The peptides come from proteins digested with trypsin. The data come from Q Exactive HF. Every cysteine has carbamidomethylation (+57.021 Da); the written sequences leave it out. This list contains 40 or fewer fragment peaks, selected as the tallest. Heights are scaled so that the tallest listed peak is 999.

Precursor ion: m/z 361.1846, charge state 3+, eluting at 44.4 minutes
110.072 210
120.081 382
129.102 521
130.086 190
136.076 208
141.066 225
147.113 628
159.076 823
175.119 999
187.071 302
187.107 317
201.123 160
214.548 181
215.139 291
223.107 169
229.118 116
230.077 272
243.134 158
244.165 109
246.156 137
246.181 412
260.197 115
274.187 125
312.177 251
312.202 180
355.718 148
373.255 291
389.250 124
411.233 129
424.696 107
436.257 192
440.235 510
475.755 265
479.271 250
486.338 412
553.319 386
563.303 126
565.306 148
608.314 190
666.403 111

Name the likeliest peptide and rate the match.
- DADNLLQHR 0.99

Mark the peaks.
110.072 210 imm(H)
120.081 382 unknown
129.102 521 unknown
130.086 190 unknown
136.076 208 unknown
141.066 225 unknown
147.113 628 unknown
159.076 823 a2+
175.119 999 y1+
187.071 302 b2+
187.107 317 unknown
201.123 160 unknown
214.548 181 unknown
215.139 291 unknown
223.107 169 unknown
229.118 116 unknown
230.077 272 unknown
243.134 158 unknown
244.165 109 unknown
246.156 137 unknown
246.181 412 unknown
260.197 115 unknown
274.187 125 unknown
312.177 251 y2+
312.202 180 unknown
355.718 148 unknown
373.255 291 unknown
389.250 124 unknown
411.233 129 unknown
424.696 107 unknown
436.257 192 unknown
440.235 510 y3+
475.755 265 unknown
479.271 250 unknown
486.338 412 unknown
553.319 386 y4+
563.303 126 unknown
565.306 148 unknown
608.314 190 unknown
666.403 111 y5+

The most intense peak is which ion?
The peak at m/z 175.119 is y1+: the last residue (R), charge 1+.

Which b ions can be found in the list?
b2.